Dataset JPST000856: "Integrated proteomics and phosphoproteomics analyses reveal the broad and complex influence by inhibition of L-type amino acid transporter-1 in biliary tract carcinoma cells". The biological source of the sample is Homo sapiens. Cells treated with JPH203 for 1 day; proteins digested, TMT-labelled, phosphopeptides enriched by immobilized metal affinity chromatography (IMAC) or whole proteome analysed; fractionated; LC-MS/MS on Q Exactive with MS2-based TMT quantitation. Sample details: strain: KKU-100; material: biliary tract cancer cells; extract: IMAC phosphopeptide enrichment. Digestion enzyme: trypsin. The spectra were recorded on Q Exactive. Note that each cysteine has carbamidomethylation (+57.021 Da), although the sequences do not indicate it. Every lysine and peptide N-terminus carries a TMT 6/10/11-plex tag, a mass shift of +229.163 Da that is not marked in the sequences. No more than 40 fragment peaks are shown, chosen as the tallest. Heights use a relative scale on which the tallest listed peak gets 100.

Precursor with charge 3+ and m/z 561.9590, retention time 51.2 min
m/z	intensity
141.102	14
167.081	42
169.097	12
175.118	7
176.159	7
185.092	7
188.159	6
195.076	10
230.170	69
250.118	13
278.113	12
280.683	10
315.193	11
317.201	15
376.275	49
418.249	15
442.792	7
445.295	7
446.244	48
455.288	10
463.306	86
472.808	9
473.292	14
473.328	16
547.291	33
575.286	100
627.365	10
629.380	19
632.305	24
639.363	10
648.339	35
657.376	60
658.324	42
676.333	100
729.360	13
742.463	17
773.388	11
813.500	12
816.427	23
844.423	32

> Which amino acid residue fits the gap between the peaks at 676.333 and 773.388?
Spacing 97.055 -> proline (P), residue mass 97.053.

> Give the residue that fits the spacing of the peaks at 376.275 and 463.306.
Gap of 87.031 observed, consistent with residue mass 87.032 for serine (S).

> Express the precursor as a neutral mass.
1682.855 Da; that is (m/z − 1.00728) times 3.

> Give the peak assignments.
141.102 [PA-CO internal], 167.081 [PS-H2O internal], 169.097 [PA internal], 185.092 [PS internal], 230.170 [cleaved tag], 280.683 [y_3^2+], 315.193 [y_4-H3PO4^2+], 317.201 [b_1], 376.275 [y_1], 418.249 [a_2], 445.295 [y_2-H2O], 446.244 [b_2], 463.306 [y_2], 547.291 [a_3], 575.286 [b_3], 629.380 [y_4-H3PO4], 648.339 [a_4], 658.324 [b_4-H2O], 676.333 [b_4], 742.463 [y_5-H3PO4], 773.388 [b_5], 813.500 [y_6-H3PO4], 816.427 [a_6], 844.423 [b_6]

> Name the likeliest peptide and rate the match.
#1 SEETPAIS[+79.9663]PSK (confidence 0.99)

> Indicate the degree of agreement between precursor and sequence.
Calculation gives m/z 561.9584, hence an error of +1.1 ppm.

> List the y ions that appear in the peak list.
y1, y2 and y3.